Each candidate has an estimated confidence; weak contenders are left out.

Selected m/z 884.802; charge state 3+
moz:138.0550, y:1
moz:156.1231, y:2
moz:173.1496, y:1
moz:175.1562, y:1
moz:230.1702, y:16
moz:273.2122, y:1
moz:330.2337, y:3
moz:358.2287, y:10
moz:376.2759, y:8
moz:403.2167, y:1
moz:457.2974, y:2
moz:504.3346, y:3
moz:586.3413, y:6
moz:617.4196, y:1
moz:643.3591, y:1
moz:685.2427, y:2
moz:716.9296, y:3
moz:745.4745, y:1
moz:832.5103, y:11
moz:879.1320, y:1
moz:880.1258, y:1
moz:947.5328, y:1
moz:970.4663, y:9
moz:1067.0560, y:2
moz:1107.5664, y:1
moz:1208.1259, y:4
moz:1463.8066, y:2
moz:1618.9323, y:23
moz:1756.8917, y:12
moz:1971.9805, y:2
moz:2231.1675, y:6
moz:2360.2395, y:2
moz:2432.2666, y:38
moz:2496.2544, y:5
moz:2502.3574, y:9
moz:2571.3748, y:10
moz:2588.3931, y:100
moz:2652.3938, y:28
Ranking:
1) [TMT6plex]-QVEGM[Oxidation]EDWK[TMT6plex]QDSQLQK[TMT6plex]	0.99
Calculated mass: 2651.3834 Da
Matched intensity: 45%
Source protein: Zinc-alpha-2-glycoprotein (AZGP1, P25311)
Organism: Homo sapiens
Observed mass: 2651.384 Da
Residues whose order the peaks leave open: M5-D7, K9-Q10
Annotation:
  376.2759 y(1) +K[TMT6plex]
  504.3346 y(2) +Q
  617.4196 y(3) +L
  745.4745 y(4) +Q
  832.5103 y(5) +S
  947.5328 y(6) +D
  716.9296 y(8)^2 +K[TMT6plex]Q
  1618.9323 y(9) +W
  358.2287 b(1) +[TMT6plex]-Q
  457.2974 b(2) +V
  586.3413 b(3) +E
  643.3591 b(4) +G
  2231.1675 y(15)-CH4SO
  970.4663 b(7)-CH4SO
  1756.8917 b(11)-CH4SO
  1971.9805 b(13)-CH4SO
  330.2337 a(1)
  879.1320 p-NH3^3
  2652.3938 p
  230.1702 tag ion

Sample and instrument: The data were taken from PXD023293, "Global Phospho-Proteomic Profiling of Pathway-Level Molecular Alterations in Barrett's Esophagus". The sample was sourced from Homo sapiens. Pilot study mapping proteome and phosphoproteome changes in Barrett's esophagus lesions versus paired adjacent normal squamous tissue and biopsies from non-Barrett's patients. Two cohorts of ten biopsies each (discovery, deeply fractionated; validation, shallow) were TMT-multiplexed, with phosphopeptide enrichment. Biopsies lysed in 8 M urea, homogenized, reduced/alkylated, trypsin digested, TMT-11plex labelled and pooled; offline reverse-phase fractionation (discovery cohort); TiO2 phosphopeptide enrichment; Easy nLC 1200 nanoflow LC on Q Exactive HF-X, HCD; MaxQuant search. Experimental condition: material: esophageal biopsy; multiplexed: Barrett's esophagus, paired adjacent normal and non-Barrett's control biopsies. Proteins were proteolysed with trypsin. The instrument was Q Exactive HF-X. These are deconvoluted peaks, so an ion of higher charge, the precursor included, can appear at its 1+ m/z.